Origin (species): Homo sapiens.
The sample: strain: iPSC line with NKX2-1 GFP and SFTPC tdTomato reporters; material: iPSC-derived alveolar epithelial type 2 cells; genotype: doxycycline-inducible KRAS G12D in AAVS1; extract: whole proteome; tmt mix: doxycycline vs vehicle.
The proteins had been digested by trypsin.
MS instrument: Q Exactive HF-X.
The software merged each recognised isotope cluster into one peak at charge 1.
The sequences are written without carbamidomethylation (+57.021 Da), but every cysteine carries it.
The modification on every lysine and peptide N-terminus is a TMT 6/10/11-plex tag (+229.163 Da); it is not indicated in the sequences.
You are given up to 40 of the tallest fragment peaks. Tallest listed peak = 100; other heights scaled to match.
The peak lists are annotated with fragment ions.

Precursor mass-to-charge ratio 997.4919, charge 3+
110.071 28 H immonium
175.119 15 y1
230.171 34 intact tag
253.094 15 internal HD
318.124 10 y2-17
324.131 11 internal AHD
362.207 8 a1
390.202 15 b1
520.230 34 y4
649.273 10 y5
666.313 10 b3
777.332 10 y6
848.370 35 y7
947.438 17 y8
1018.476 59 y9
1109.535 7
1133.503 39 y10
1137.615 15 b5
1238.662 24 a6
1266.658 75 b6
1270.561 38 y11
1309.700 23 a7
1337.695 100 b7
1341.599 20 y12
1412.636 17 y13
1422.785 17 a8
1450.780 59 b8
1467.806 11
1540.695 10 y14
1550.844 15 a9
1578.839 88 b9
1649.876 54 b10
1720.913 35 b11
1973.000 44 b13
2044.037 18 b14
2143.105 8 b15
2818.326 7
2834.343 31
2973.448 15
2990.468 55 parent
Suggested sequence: CFEKNEAIQAAHDAVAQEGQCR
Probability: 99%
Chemical formula: C119[13C]8H202N36[15N]2O41S2 | Theoretical neutral mass: 2989.4540 Da